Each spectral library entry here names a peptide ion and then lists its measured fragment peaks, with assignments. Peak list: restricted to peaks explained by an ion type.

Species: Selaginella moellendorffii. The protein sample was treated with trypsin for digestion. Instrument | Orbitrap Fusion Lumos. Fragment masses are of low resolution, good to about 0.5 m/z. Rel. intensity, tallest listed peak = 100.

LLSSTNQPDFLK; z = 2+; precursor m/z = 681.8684
227.4 [5] b2
407.4 [6] y3
569.0 [39] y10++
619.5 [46] y5
625.8 [15] y11++
673.1 [100] parent-H2O++
727.5 [10] b7-NH3
744.6 [9] b7
747.6 [8] y6
861.6 [19] y7
862.7 [10] y7 M+1
962.7 [11] y8
963.9 [7] y8 M+1
1049.7 [15] y9
1050.8 [11] y9 M+1
1136.8 [51] y10
1216.8 [5] b11
Match probability: 99%

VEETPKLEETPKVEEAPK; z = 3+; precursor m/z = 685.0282
449.4 [27] y8++
499.7 [27] y9++
564.8 [17] y10++
579.1 [17] b10++
609.2 [31] y16+++
618.4 [17] b11-H2O++
652.1 [54] y17+++
672.5 [20] y6
783.5 [18] y7-NH3
798.0 [87] y14++
800.7 [34] y7
848.8 [46] y15++
897.7 [25] y8
898.6 [17] y8 M+1
913.4 [100] y16++
977.8 [20] y17++
1055.7 [18] b9
Match probability: 99%

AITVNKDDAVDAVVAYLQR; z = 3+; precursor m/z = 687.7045
303.3 [9] y2
416.4 [15] y3
572.0 [18] b11++
579.6 [69] y4
580.6 [17] y4 M+1
598.7 [14] b12-H2O++
607.5 [66] b12++
650.6 [56] y5
651.6 [14] y5 M+1
657.1 [100] b13++
706.7 [59] b14++
742.2 [83] b15++
749.6 [66] y6
750.6 [21] y6 M+1
823.8 [39] b16++
848.8 [14] y7
880.4 [51] b17++
928.7 [8] b9
944.4 [29] b18++
1027.8 [9] b10
1034.9 [6] y9
1213.9 [10] b12
1214.8 [6] b12 M+1
Match probability: 99%